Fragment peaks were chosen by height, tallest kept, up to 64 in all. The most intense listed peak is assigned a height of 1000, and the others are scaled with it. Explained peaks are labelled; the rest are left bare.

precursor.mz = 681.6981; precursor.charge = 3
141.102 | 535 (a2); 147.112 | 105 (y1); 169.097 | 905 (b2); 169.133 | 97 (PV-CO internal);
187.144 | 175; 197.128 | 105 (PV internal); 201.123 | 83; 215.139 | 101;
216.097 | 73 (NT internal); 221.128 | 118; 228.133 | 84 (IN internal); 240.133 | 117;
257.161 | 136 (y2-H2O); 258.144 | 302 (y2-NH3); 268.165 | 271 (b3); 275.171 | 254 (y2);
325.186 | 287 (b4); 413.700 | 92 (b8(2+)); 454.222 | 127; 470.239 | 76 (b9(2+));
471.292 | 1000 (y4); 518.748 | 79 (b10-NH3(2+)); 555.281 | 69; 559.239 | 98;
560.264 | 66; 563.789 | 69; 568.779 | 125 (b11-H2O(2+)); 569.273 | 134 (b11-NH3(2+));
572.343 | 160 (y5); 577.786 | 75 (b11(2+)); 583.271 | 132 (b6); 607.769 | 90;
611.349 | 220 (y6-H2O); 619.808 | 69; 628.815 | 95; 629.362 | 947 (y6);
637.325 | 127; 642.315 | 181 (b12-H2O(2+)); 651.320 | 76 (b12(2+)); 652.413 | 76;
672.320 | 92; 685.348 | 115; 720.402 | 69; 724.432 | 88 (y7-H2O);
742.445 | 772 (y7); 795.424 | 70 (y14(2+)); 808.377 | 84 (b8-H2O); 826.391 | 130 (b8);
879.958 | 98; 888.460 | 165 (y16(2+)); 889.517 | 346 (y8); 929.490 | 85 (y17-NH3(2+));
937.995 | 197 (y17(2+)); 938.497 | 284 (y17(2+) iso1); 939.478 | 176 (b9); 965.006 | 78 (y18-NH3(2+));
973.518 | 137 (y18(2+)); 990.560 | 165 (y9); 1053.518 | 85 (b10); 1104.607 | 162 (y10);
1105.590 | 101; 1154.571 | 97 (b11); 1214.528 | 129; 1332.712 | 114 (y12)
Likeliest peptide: PAVGEEKDINTFLGTPVQK, 99%
Modifications: none | Elemental formula: C91H147N23O30 | Explained intensity: 82%

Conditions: The sample was taken from Homo sapiens. Experimental condition: method: label-free. Digestion was done with trypsin. Fragmentation used: HCD.